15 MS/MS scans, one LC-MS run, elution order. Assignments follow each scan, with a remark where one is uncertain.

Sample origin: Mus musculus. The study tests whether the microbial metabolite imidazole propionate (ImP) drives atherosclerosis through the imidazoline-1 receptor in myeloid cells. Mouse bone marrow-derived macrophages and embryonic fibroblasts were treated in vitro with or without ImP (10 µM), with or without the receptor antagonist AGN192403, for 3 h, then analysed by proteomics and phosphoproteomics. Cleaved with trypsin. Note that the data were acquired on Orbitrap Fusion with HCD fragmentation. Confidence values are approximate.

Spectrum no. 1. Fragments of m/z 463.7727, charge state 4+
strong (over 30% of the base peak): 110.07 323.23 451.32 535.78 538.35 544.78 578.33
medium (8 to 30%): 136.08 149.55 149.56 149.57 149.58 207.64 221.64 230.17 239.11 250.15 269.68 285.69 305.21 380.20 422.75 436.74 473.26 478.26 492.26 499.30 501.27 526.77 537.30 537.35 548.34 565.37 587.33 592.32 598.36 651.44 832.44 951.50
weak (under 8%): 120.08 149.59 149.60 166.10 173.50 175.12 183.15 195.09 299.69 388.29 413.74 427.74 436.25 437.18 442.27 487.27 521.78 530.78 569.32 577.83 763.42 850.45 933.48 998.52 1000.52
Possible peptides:
#1 [TMTpro]-HTESLESLLSK[TMTpro] (high, 99%)
Error: +1.0 ppm
Matched intensity: 47%
Backbone bonds with an ion: 8 of 10
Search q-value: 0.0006
Protein match: Cytoskeleton-associated protein 4 (Ckap4, Q8BMK4)
Ion assignments: 110.07 Imm-H | 221.64 b1^2 | 269.68 y2^2 | 305.21 whole tag | 380.20 b4^2 | 427.74 b5-18^2 | 436.74 b5^2 | 442.27 b1 | 451.32 y1 | 492.26 b6-18^2 | 501.27 b6^2 | 535.78 b7-18^2 | 538.35 y2 | 544.78 b7^2 | 592.32 b8-18^2 | 651.44 y3

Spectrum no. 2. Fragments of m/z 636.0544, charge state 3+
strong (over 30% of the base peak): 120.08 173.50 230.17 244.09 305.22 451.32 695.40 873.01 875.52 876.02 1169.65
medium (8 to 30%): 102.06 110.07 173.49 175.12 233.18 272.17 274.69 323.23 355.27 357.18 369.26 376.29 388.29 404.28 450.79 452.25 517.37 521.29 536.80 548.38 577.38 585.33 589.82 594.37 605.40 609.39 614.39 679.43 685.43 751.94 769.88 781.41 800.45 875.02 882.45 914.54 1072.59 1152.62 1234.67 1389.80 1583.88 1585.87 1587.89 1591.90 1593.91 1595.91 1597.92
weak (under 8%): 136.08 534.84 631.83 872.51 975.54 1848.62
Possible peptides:
#1 [TMTpro]-K[TMTpro]PPGAQLGFNIR (high, 99%)
Error: -1.7 ppm
Matched intensity: 25%
Backbone bonds with an ion: 6 of 11
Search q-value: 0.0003
Protein match: PDZ domain-containing protein 11 (Pdzd11, Q9CZG9)
Ion assignments: 120.08 Imm-F | 175.12 y1 | 305.22 whole tag | 369.26 b1^2 | 536.80 y10^2 | 585.33 y11^2 | 594.37 b6^2 | 679.43 b8^2 | 975.54 y9 | 1072.59 y10 | 1152.62 y11-17 | 1169.65 y11

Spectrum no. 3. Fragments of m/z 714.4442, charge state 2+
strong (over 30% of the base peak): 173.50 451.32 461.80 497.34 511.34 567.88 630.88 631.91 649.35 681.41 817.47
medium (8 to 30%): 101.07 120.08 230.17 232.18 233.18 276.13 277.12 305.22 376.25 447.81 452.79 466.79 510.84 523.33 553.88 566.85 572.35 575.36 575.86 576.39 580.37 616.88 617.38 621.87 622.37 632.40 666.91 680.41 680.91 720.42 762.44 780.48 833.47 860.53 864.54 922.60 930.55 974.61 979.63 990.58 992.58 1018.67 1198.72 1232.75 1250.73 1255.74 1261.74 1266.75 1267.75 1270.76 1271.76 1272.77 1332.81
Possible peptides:
#1 [TMTpro]-AFVNIQK[TMTpro] (low, 45%)
#2 [TMTpro]-ALGTSLEK[TMTpro] selected as M+1 (very low, 15%)
The fragments do not clearly separate these candidates.
Ion assignments under the best match: 101.07 Imm-Q | 120.08 Imm-F | 305.22 whole tag | 376.25 b1 | 451.32 y1 | 523.33 b2

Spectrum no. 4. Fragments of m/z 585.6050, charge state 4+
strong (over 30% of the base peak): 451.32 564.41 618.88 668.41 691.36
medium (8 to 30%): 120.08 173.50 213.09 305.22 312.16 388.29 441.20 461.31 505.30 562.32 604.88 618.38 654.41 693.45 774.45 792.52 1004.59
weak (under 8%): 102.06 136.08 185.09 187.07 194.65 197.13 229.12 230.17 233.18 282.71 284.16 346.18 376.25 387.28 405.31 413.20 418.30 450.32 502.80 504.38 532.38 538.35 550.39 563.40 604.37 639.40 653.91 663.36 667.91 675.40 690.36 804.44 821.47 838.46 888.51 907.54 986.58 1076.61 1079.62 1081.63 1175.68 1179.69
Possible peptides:
#1 [TMTpro]-AEGEIK[TMTpro]VPDVELK[TMTpro] (high, 99%)
Error: -0.9 ppm
Matched intensity: 72%
Backbone bonds with an ion: 12 of 12
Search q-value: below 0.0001
Protein match: AHNAK nucleoprotein (Ahnak, E9Q616)
Ion assignments: 102.06 Imm-E | 185.09 internal-PD-28 | 187.07 internal-EG | 197.13 internal-VP | 213.09 internal-PD | 229.12 internal-VE | 282.71 y2^2 | 305.22 whole tag | 312.16 internal-VPD | 376.25 b1 | 441.20 internal-PDVE | 451.32 y1 | 502.80 y6^2 | 504.38 internal-K[TMTpro]V-28 | 505.30 b2 | 532.38 internal-K[TMTpro]V | 562.32 b3 | 564.41 y2 | 618.88 b6^2 | 663.36 a4 | 668.41 b7^2 | 691.36 b4 | 693.45 y3 | 774.45 b9^2 | 792.52 y4 | 804.44 b5 | 888.51 b11^2 | 907.54 y5 | 986.58 y6-18 | 1004.59 y6

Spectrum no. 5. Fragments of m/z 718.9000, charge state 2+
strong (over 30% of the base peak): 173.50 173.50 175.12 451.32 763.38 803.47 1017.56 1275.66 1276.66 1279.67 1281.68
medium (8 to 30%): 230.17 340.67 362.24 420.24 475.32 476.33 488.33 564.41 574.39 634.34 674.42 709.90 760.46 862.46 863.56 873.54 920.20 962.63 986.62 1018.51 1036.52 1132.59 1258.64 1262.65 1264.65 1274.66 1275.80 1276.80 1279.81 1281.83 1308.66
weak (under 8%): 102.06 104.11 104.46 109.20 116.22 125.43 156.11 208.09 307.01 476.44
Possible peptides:
#1 [TMTpro]-DVDEVSSLLR (high, 99%)
Error: +0.8 ppm
Matched intensity: 30%
Backbone bonds with an ion: 7 of 9
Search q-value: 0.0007
Ion assignments: 102.06 Imm-E | 175.12 y1 | 420.24 b1 | 488.33 y4 | 634.34 b3 | 674.42 y6 | 709.90 prec-18^2 | 763.38 b4 | 803.47 y7 | 862.46 b5 | 1017.56 y9 | 1018.51 b7-18 | 1036.52 b7
Probable co-eluting peptide: [TMTpro]-GLVGEIIK[TMTpro] (2+), giving 451.32 y1 | 475.32 b2 | 564.41 y2 | 574.39 b3 | 760.46 b5 | 863.56 y5 | 873.54 b6 | 962.63 y6 | 986.62 b7

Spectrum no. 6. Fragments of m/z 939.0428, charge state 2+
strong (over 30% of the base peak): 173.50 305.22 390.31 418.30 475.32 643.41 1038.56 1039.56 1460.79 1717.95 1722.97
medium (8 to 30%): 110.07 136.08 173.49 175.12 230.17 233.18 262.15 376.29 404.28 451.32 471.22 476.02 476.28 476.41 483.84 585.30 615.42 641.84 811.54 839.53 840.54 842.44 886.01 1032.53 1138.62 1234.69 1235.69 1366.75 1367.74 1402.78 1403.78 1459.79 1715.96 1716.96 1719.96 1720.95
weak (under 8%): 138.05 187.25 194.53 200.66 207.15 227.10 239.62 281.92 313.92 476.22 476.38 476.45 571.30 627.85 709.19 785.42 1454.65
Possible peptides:
#1 [TMTpro]-LGPAPVPVGPLSPESR (high, 99%)
Error: -1.7 ppm
Matched intensity: 41%
Backbone bonds with an ion: 8 of 15
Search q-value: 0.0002
Protein match: ADP-dependent glucokinase (Adpgk, Q8VDL4)
Ion assignments: 175.12 y1 | 262.15 y2 | 305.22 whole tag | 390.31 a1 | 418.30 b1 | 471.22 y4-17 | 475.32 b2 | 615.42 a4 | 643.41 b4 | 785.42 y7 | 811.54 a6 | 839.53 b6 | 842.44 y8 | 1038.56 y10 | 1039.56 y10 13C | 1234.69 y12 | 1235.69 y12 13C | 1402.78 y14 | 1403.78 y14 13C | 1459.79 y15

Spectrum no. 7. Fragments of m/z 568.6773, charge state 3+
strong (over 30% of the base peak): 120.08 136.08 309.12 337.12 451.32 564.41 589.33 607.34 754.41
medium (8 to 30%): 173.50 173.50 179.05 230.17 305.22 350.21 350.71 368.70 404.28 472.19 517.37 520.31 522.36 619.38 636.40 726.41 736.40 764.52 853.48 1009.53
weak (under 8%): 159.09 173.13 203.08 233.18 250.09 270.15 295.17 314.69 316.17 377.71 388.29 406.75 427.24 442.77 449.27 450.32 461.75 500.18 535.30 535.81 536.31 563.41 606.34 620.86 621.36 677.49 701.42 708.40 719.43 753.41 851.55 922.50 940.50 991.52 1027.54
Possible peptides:
#1 [TMTpro]-GSASFVSSLLK[TMTpro] (high, 99%)
Error: -0.8 ppm
Matched intensity: 55%
Backbone bonds with an ion: 9 of 10
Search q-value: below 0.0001
Protein match: CDKN2A-interacting protein (Cdkn2aip, Q8BI72)
Ion assignments: 120.08 Imm-F | 305.22 whole tag | 449.27 b2 | 451.32 y1 | 520.31 b3 | 564.41 y2 | 589.33 b4-18 | 607.34 b4 | 619.38 y9-18^2 | 677.49 y3 | 726.41 a5 | 736.40 b5-18 | 754.41 b5 | 764.52 y4 | 851.55 y5 | 853.48 b6 | 922.50 b7-18 | 940.50 b7 | 1009.53 b8-18 | 1027.54 b8

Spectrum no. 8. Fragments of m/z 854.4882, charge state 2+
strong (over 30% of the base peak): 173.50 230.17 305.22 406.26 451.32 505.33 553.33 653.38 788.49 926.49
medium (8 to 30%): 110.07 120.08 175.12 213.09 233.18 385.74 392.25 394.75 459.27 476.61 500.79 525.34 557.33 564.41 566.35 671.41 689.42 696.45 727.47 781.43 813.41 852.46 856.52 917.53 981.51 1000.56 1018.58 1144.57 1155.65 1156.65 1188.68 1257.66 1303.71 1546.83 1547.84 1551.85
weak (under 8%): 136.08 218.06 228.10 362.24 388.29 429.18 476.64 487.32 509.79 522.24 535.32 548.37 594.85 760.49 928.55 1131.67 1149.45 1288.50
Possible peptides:
#1 [TMTpro]-TFPMAEYLK[TMTpro] (high, 99%)
Error: +3.3 ppm
Matched intensity: 37%
Backbone bonds with an ion: 7 of 8
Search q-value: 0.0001
Protein match: Replication factor C subunit 2 (Rfc2, Q9WUK4)
Ion assignments: 120.08 Imm-F | 136.08 Imm-Y | 305.22 whole tag | 406.26 b1 | 429.18 internal-PMAE | 451.32 y1 | 525.34 a2 | 535.32 b2-18 | 553.33 b2 | 564.41 y2 | 727.47 y3 | 781.43 b4 | 852.46 b5 | 856.52 y4 | 981.51 b6 | 1144.57 b7 | 1155.65 y7 | 1156.65 y7 13C | 1257.66 b8
Probable co-eluting peptide: [TMTpro]-SLPSVETLGC[Carbamidomethyl]TSVIC[Carbamidomethyl]SDK[TMTpro] (3+), giving 505.33 b2 | 566.35 y2 | 653.38 y3 | 689.42 b4 | 788.49 b5 | 813.41 y4 | 917.53 b6 | 926.49 y5 | 1018.58 b7 | 1131.67 b8 | 1188.68 b9

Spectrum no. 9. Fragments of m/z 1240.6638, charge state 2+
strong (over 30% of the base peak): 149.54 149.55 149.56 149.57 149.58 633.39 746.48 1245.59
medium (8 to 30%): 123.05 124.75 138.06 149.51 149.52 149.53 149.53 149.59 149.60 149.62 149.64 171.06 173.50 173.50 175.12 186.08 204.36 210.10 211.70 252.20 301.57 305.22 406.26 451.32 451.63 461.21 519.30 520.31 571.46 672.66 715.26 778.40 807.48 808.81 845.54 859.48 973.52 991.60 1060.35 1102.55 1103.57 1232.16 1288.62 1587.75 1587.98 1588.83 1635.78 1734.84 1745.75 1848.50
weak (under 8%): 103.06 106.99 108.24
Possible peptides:
#1 [TMTpro]-TNLIVNYLPQNMTQEELR (fairly high, 90%)
Error: +2.6 ppm
Matched intensity: 27%
Backbone bonds with an ion: 7 of 17
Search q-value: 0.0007
Protein match: ELAV-like protein 1 (Elavl1, P70372)
Ion assignments: 175.12 y1 | 305.22 whole tag | 406.26 b1 | 520.31 b2 | 633.39 b3 | 746.48 b4 | 845.54 b5 | 1232.16 prec-17^2 | 1245.59 y10 | 1635.78 y13 | 1734.84 y14

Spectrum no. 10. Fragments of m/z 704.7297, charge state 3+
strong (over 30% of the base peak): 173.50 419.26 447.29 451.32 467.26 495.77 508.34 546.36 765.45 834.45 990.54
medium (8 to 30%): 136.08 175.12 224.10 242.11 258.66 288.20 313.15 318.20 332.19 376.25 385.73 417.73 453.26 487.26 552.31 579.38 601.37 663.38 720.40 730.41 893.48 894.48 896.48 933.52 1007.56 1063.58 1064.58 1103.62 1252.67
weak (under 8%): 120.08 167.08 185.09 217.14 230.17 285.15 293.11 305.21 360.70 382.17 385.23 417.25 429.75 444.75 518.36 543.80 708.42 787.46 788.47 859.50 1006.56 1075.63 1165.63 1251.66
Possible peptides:
#1 [TMTpro]-NPFGNVGLLMGEAGK[TMTpro] (high, 99%)
Error: -1.0 ppm
Matched intensity: 35%
Backbone bonds with an ion: 13 of 14
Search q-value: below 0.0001
Protein match: Very long-chain specific acyl-CoA dehydrogenase, mitochondrial (Acadvl, P50544)
Ion assignments: 120.08 Imm-F | 305.21 whole tag | 419.26 b1 | 451.32 y1 | 508.34 y2 | 579.38 y3 | 663.38 b3 | 708.42 y4 | 720.40 b4 | 765.45 y5 | 834.45 b5 | 896.48 y6 | 933.52 b6 | 990.54 b7 | 1075.63 a8 | 1103.62 b8
Probable co-eluting peptide: [TMTpro]-AAVPSGASTGIYEALELR (3+), giving 175.12 y1 | 288.20 y2 | 417.25 y3 | 447.29 b2 | 546.36 b3 | 601.37 y5 | 730.41 y6 | 787.46 b6 | 893.48 y7 | 1006.56 y8 | 1063.58 y9 | 1251.66 y11

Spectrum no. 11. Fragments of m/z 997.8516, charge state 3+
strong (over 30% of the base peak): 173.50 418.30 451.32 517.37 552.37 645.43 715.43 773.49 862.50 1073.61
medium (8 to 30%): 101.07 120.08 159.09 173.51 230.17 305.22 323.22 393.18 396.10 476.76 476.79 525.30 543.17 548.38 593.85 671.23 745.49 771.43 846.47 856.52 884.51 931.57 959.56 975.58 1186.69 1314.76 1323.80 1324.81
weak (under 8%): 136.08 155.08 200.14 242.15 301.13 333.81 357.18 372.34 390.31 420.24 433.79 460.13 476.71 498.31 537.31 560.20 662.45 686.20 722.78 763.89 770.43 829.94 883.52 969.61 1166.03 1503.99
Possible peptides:
#1 [TMTpro]-LVQQWNLQDNDDDQLFYTK[TMTpro] (high, 99%)
Error: +2.0 ppm
Matched intensity: 57%
Backbone bonds with an ion: 13 of 18
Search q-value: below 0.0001
Protein match: Procollagen-lysine,2-oxoglutarate 5-dioxygenase 2 (Plod2, Q9R0B9)
Ion assignments: 101.07 Imm-Q | 120.08 Imm-F | 136.08 Imm-Y | 159.09 Imm-W | 242.15 internal-LQ | 301.13 internal-WN | 305.22 whole tag | 357.18 internal-LQD | 390.31 a1 | 418.30 b1 | 451.32 y1 | 460.13 internal-DNDD | 517.37 b2 | 552.37 y2 | 645.43 b3 | 715.43 y3 | 745.49 a4 | 773.49 b4 | 862.50 y4 | 931.57 a5 | 959.56 b5 | 975.58 y5 | 1073.61 b6 | 1186.69 b7 | 1314.76 b8

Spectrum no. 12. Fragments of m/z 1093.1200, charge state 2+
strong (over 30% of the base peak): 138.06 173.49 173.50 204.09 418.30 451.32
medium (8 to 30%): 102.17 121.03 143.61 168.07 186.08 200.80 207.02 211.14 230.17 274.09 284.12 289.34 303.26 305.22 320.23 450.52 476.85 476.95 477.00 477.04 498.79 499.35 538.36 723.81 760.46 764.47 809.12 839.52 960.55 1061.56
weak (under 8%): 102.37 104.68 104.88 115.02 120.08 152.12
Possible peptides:
#1 [TMTpro]-LLDNWDTLASTLSK[TMTpro] (fairly high, 90%)
Error: -1.5 ppm
Matched intensity: 19%
Backbone bonds with an ion: 6 of 13
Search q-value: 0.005
Protein match: Apolipoprotein A-I (APOA1, P15497)
Ion assignments: 305.22 whole tag | 418.30 b1 | 451.32 y1 | 538.36 y2 | 760.46 b4 | 839.52 y5 | 1061.56 b6

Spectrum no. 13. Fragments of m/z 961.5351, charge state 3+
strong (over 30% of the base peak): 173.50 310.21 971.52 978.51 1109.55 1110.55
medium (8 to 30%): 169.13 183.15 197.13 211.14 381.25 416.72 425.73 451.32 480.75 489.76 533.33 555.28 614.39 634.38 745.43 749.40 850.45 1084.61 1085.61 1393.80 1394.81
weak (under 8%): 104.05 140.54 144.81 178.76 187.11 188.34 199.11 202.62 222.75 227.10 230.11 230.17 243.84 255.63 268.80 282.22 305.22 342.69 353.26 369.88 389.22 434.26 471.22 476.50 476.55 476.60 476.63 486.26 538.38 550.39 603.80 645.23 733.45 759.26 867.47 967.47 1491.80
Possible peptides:
#1 [TMTpro]-EVTDTQMPLVAPVILPEMYK[TMTpro] (high, 99%)
Error: +0.2 ppm
Matched intensity: 51%
Backbone bonds with an ion: 13 of 19
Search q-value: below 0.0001
Protein match: Importin-9 (Ipo9, Q91YE6)
Ion assignments: 104.05 Imm-M | 305.22 whole tag | 310.21 internal-PLV | 381.25 internal-PLVA | 434.26 b1 | 451.32 y1 | 486.26 y5^2 | 533.33 b2 | 614.39 y2 | 634.38 b3 | 745.43 y3 | 749.40 b4 | 850.45 b5 | 971.52 y5 | 978.51 b6 | 1084.61 y6 | 1085.61 y6 13C | 1109.55 b7 | 1110.55 b7 13C | 1393.80 y9 | 1394.81 y9 13C

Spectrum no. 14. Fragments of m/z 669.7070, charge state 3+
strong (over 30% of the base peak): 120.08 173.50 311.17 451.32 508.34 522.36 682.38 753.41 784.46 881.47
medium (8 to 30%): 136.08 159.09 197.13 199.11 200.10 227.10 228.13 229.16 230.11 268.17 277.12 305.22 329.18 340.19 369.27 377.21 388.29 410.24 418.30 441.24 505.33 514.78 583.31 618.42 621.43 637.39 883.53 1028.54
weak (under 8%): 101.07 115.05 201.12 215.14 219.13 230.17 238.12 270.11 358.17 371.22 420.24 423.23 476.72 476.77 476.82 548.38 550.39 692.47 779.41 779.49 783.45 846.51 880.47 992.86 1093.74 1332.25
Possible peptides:
#1 [TMTpro]-DYVAQFEASALGK[TMTpro] (high, 99%)
Error: +1.1 ppm
Matched intensity: 40%
Backbone bonds with an ion: 11 of 12
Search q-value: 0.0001
Protein match: Apolipoprotein A-I (APOA1, P15497)
Ion assignments: 101.07 Imm-Q | 120.08 Imm-F | 136.08 Imm-Y | 230.11 internal-ASA | 305.22 whole tag | 329.18 internal-SALG | 420.24 b1 | 451.32 y1 | 508.34 y2 | 583.31 b2 | 621.43 y3 | 682.38 b3 | 692.47 y4 | 753.41 b4 | 779.49 y5 | 881.47 b5 | 1028.54 b6

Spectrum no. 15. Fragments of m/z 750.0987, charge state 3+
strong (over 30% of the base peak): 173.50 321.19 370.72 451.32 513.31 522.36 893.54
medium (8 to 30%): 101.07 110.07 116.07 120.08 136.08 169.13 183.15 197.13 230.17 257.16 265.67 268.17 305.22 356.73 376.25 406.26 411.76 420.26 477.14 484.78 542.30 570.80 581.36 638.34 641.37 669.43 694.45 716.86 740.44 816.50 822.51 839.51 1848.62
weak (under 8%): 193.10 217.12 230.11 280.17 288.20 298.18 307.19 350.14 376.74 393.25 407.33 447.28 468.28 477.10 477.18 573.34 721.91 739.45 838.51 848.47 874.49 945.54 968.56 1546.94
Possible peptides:
#1 [TMTpro]-YLIGAAPVAYGLPISLQTP (fairly high, 90%)
Error: -4.3 ppm
Matched intensity: 15%
Backbone bonds with an ion: 7 of 18
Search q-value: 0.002
Protein match: Separin (Espl1, P60330)
Ion assignments: 101.07 Imm-Q | 116.07 y1 | 136.08 Imm-Y | 217.12 y2 | 305.22 whole tag | 468.28 b1 | 581.36 b2 | 694.45 b3 | 822.51 b5 | 893.54 b6
Probable co-eluting peptide: [TMTpro]-AHQVVEDGYEFFAK[TMTpro] (3+), giving 451.32 y1 | 513.31 b2 | 522.36 y2 | 641.37 b3 | 669.43 y3 | 740.44 b4 | 816.50 y4 | 839.51 b5 | 945.54 y5 | 968.56 b6